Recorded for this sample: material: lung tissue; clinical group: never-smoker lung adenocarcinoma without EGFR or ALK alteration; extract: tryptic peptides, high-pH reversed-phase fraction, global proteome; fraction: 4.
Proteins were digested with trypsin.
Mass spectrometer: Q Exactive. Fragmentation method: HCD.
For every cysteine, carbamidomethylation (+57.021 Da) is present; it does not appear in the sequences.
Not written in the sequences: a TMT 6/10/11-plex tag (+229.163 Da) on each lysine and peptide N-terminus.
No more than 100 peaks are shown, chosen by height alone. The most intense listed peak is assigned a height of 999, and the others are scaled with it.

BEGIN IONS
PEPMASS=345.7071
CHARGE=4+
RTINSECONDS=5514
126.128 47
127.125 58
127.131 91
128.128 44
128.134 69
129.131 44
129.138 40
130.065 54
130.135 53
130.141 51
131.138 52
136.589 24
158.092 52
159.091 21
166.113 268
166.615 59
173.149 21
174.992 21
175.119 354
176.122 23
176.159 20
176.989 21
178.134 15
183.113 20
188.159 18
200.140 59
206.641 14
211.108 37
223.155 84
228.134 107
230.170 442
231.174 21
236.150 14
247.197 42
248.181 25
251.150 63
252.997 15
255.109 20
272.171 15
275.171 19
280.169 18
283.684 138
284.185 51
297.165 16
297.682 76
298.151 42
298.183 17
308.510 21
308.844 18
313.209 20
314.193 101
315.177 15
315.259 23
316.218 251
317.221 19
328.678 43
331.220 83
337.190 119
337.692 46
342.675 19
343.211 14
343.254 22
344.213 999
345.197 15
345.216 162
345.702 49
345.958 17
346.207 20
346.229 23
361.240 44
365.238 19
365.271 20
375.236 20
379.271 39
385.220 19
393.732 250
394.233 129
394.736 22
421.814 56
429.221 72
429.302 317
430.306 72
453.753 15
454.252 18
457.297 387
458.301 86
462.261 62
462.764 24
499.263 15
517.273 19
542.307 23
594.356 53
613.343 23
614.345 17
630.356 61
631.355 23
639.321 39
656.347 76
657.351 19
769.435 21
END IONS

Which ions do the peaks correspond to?
y1 +R at 175.119; y2 +R at 331.220; y2++ at 166.113; y4++ +LD at 280.169; y5++ +N at 337.190; y6++ +L at 393.732; y7++ +H at 462.261; y7+++ at 308.510; b2 +NI at 457.297; b3 +H at 594.356; b3++ at 297.682; y1-NH3 at 158.092; y2-H2O at 313.209; y2-NH3 at 314.193; y3-NH3 at 429.221; y4-NH3 at 542.307; y5-NH3 at 656.347; y5-NH3++ at 328.678; y6-NH3 at 769.435; y6-NH3++ at 385.220; y7-NH3++ at 453.753; a1 at 316.218; a2 at 429.302; internal LN-CO at 200.140; internal IH-CO at 223.155; internal LN at 228.134; internal IH at 251.150; internal NLDR at 499.263; tag ion at 230.170; reporter ion at 126.128; reporter ion at 127.125; reporter ion at 127.131; reporter ion at 128.128; reporter ion at 128.134; reporter ion at 129.131; reporter ion at 129.138; reporter ion at 130.135; reporter ion at 130.141; reporter ion at 131.138; y2++ isotope at 166.615; y1 isotope at 176.122; tag ion isotope at 231.174; b3++ isotope at 298.183; y7+++ isotope at 308.844; a1 isotope at 317.221; y5++ isotope at 337.692; y6++ isotope at 394.233; y6++ 2nd isotope at 394.736; a2 isotope at 430.306; b2 isotope at 458.301; y7++ isotope at 462.764; y5-NH3 isotope at 657.351

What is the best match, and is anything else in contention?
NIHLNLDRR [very high]

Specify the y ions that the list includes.
y1, y2, y4, y5, y6 and y7.

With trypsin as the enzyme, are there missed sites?
Number missed: 1, directly after R8.

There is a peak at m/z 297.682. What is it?
The ion at m/z 297.682 is b3++, corresponding to the first 3 residues (NIH), charge 2+.